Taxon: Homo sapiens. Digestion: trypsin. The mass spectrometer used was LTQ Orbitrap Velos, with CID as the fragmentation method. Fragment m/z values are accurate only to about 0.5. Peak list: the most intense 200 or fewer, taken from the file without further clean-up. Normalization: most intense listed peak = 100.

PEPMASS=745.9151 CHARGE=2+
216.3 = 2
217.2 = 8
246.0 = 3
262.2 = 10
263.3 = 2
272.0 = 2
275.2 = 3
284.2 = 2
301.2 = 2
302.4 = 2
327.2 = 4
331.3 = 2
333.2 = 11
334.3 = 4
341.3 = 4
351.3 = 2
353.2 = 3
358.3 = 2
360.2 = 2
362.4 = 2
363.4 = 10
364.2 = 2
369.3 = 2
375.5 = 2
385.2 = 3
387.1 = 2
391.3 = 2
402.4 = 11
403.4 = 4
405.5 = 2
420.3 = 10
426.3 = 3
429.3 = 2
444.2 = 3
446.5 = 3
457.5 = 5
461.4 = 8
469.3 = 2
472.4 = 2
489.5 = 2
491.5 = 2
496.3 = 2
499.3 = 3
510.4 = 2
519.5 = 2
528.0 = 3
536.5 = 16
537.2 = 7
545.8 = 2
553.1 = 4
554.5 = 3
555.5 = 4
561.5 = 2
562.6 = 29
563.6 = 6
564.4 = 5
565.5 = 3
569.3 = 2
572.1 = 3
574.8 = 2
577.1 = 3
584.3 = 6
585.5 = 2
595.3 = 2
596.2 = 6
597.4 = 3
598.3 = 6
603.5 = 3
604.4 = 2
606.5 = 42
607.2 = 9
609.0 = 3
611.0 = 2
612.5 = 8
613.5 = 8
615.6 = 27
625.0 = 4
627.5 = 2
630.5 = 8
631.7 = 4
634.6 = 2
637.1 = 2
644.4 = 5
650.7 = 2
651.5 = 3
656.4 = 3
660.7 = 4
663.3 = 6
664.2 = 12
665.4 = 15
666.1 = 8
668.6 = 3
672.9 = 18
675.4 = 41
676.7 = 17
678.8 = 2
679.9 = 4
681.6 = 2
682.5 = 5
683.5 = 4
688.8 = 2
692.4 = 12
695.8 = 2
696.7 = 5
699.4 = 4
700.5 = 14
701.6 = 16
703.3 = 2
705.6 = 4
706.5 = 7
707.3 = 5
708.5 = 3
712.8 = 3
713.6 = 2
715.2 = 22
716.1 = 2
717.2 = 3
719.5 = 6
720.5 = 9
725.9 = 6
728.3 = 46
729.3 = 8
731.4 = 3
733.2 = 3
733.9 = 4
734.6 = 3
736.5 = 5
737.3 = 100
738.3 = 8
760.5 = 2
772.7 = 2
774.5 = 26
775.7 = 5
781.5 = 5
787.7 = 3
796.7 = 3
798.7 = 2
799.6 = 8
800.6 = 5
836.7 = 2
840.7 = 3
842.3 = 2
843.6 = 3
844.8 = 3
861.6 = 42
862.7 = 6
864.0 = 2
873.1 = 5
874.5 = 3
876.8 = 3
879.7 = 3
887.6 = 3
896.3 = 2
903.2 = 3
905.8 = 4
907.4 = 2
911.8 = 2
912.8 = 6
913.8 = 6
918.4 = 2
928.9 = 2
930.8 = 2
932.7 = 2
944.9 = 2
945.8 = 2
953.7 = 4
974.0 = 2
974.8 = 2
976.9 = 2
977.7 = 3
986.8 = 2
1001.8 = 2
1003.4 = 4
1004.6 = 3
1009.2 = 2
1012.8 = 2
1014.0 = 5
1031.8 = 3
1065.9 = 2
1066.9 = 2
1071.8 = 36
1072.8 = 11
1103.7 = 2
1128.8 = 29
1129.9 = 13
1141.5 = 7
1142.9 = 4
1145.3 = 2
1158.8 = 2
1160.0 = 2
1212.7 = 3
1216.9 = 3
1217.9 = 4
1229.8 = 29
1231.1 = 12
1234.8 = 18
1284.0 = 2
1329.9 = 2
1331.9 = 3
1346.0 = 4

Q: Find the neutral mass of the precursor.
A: 1489.816 Da, the result of (m/z minus 1.00728) times 2.

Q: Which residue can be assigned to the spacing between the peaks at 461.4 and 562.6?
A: The gap amounts to 101.2; the matching residue is threonine (T) at residue mass 101.0.

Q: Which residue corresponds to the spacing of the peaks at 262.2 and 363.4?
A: Peak-to-peak difference 101.2; matches threonine (T), residue mass 101.0.

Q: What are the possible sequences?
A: FNTGPLSVLTQSVK (0.99)

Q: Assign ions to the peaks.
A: 333.2 y3, 461.4 y4, 562.6 y5, 675.4 y6, 774.5 y7, 861.6 y8, 1071.8 y10, 536.5 y10 2+, 1128.8 y11, 1229.8 y12, 615.6 y12 2+, 262.2 b2, 363.4 b3, 420.3 b4, 630.5 b6, 843.6 y8-H2O, 606.5 y12-H2O 2+, 402.4 b4-H2O, 499.3 b5-H2O, 612.5 b6-H2O, 699.4 b7-H2O, 700.5 b7-NH3, 799.6 b8-NH3, 737.3 p-H2O 2+, 364.2 b3 13C, 563.6 y5 13C, 775.7 y7 13C, 800.6 b8-NH3 13C, 862.7 y8 13C, 1072.8 y10 13C, 1129.9 y11 13C

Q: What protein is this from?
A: Small nuclear ribonucleoprotein Sm D2 (SNRPD2, P62316), residues 24 to 37.

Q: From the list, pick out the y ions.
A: y3, y4, y5, y6, y7, y8, y10, y11 and y12.

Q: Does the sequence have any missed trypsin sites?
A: No.

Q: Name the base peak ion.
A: m/z 737.3 is labelled p-H2O 2+, which refers to the whole peptide after loss of water.